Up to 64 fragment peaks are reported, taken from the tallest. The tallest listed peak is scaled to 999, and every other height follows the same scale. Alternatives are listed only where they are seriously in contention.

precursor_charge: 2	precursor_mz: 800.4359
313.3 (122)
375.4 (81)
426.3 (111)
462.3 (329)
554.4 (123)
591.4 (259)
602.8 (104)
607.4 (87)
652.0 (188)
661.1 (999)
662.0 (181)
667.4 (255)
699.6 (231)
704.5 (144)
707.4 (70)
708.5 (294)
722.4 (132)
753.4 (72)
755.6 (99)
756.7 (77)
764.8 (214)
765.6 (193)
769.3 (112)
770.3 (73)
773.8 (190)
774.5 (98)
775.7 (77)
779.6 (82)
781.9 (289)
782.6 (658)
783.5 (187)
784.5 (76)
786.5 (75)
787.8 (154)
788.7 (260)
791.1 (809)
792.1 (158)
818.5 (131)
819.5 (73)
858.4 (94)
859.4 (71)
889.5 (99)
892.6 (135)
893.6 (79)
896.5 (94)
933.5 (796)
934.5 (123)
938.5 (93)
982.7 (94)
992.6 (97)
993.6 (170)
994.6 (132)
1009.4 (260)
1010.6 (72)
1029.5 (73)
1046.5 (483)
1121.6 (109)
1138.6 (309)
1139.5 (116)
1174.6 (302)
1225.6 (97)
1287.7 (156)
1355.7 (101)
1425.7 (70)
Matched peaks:
- y3, 375.4
- y4, 462.3
- y5, 591.4
- y6, 704.5
- y7, 818.5
- y8, 933.5
- y9, 1046.5
- y10, 1174.6
- y11, 1287.7
- y12 2+, 708.5
- b3, 313.3
- b4, 426.3
- b5, 554.4
- b6, 667.4
- b7, 782.6
- b8, 896.5
- b10, 1138.6
- b11, 1225.6
- b13, 1425.7
- y9-NH3, 1029.5
- b9-NH3, 992.6
- b10-NH3, 1121.6
- parent-H2O 2+, 791.1
- b7 13C, 783.5
- y7 13C, 819.5
- y8 13C, 934.5
- b10 13C, 1139.5
Candidates, best first: {"AIQLQLDNLESTVR": 0.99}
Formula: C68H118N20O24
Calculated monoisotopic mass: 1598.8628 Da
Cleavages seen: 11 of 13
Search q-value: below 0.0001
Precursor neutral mass: 1598.857 Da

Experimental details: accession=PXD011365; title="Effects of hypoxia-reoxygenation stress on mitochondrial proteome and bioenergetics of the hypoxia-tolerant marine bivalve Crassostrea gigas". This sample is of Magallana gigas origin. Cleavage enzyme: trypsin. Fragments were measured at unit resolution, so match them within 0.5 m/z.